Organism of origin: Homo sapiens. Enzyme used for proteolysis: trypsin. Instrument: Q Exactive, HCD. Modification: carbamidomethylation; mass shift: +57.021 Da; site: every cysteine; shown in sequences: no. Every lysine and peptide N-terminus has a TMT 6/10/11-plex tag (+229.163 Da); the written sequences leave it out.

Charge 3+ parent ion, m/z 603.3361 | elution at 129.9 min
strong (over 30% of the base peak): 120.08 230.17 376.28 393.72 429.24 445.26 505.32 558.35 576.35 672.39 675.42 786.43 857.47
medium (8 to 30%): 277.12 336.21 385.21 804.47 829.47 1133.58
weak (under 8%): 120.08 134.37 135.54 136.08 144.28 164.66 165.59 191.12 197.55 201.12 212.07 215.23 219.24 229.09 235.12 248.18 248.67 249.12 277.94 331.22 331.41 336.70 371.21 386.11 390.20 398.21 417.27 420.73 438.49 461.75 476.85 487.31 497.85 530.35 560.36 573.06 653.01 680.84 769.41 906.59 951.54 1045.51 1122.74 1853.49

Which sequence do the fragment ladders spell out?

The neutral mass is 1806.986 Da for the 3+ precursor at m/z 603.3361.

y ladder, starting at 19.018 for water plus a proton, read from the C-terminus:
y1 376.28: +357.26 = K(+229.16)
y2 505.32: +129.04 = E
y3 576.35: +71.03 = A
y4 675.42: +99.07 = V
y5 804.47: +129.05 = E
y6 951.54: +147.07 = F
Taking the last y ion from MH+ leaves 856.45 = a gap that this step does not resolve

b series, N-terminal residue first, counted from a proton (1.007):
b1 331.22: +330.21 = T with the terminal +229.16
b2 445.26: +114.04 = N
b3 558.35: +113.09 = L/I
b4 672.39: +114.04 = N
b5 786.43: +114.04 = N
b6 857.47: +71.04 = A
b8 1133.58: +276.11 = possibly E + F

matched_peptide = TNLNNAFEVAEK; calculated_mass = 1806.988 Da. Note that the steps do not separate L from I.

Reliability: high, 99%
Peak identities: 120.08 -> imm. F | 229.09 -> internal NN | 230.17 -> cleaved tag | 249.12 -> internal FE-CO | 277.12 -> internal FE | 331.22 -> b1 | 376.28 -> y1 | 417.27 -> a2 | 445.26 -> b2 | 487.31 -> y2-H2O | 505.32 -> y2 | 530.35 -> a3 | 558.35 -> b3 | 576.35 -> y3 | 672.39 -> b4 | 675.42 -> y4 | 769.41 -> b5-NH3 | 786.43 -> b5 | 804.47 -> y5 | 829.47 -> a6 | 857.47 -> b6 | 951.54 -> y6 | 1133.58 -> b8